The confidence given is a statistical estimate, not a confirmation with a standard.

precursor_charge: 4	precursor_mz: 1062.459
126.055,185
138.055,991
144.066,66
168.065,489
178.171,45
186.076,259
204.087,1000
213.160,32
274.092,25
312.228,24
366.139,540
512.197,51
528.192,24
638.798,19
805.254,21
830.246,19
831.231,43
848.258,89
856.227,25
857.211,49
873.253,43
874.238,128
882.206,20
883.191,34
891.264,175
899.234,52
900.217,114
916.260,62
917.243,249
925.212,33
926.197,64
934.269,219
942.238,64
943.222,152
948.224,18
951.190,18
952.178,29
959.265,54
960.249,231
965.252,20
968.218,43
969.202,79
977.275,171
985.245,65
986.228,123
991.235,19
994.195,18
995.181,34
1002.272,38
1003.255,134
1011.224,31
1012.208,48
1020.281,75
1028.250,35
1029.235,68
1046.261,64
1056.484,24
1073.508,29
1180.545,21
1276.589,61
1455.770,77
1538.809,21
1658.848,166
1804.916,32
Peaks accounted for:
1073.51 → y10
213.16 → b2 +VL
312.23 → b3 +V
1056.48 → y10-NH3
138.06 → HexNAc fragment oxonium
144.07 → HexNAc fragment oxonium
168.07 → HexNAc-2H2O oxonium
186.08 → HexNAc-H2O oxonium
204.09 → HexNAc oxonium
366.14 → HexHexNAc oxonium
512.20 → HexHexNAcFuc oxonium
528.19 → Hex2HexNAc oxonium
1455.77 → Y0
1658.85 → Y1
1804.92 → Y1+Fuc
Match: VLVAPPSEEANTTK, glycosylated (about 2791 Da of glycan, composition uncertain) (confidence 0.90)

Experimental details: Conditions of this sample: organism: Mus musculus; material: brain; treatment: untreated; extract: C18 desalting, MAX then HILIC glycopeptide enrichment. Protease for the digest: trypsin. Spectra from Orbitrap Fusion Lumos, fragmentation method HCD.